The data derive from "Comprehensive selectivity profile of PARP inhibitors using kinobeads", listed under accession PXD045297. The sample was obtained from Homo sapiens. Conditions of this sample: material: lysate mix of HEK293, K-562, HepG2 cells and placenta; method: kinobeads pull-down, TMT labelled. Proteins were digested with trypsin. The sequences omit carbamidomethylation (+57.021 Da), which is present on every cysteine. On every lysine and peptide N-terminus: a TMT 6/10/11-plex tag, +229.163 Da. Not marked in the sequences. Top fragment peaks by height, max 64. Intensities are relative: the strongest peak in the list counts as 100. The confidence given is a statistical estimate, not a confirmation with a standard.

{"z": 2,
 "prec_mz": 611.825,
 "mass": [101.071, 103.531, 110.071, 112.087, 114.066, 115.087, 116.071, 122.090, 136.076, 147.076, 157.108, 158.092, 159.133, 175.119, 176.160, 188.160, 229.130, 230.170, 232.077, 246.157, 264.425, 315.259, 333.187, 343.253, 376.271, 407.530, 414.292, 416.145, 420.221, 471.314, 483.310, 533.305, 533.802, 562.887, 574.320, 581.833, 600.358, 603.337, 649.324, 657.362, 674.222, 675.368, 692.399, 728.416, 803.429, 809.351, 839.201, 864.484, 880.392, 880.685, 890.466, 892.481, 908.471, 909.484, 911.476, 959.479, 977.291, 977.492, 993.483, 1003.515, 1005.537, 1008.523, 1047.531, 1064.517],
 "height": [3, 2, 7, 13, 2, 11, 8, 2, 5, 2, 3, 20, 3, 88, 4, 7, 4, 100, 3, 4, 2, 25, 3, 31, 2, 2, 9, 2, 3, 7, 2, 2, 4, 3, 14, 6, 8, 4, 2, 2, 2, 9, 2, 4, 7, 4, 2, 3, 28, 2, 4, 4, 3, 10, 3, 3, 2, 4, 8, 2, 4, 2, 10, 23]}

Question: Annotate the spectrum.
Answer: imm(Q) (101.071); imm(R-NH3) (112.087); y(1)-H2O (157.108); y(1)-NH3 (158.092); y(1) (175.119); y(2)-NH3 (229.130); cleaved tag (230.170); AC internal (232.077); y(2) (246.157); a(1) (315.259); y(3) (333.187); b(1) (343.253); b(2) (414.292); y(4) (420.221); b(3) (574.320); y(6) (649.324); b(4)-H2O (657.362); b(4) (675.368); b(5) (803.429); y(7) (809.351); y(8) (880.392); b(6) (890.466); b(7)-H2O (959.479); b(7) (977.492)

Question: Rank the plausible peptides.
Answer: IACTQSSAR (confidence 99%)

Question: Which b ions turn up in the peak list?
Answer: b1, b2, b3, b4, b5, b6 and b7.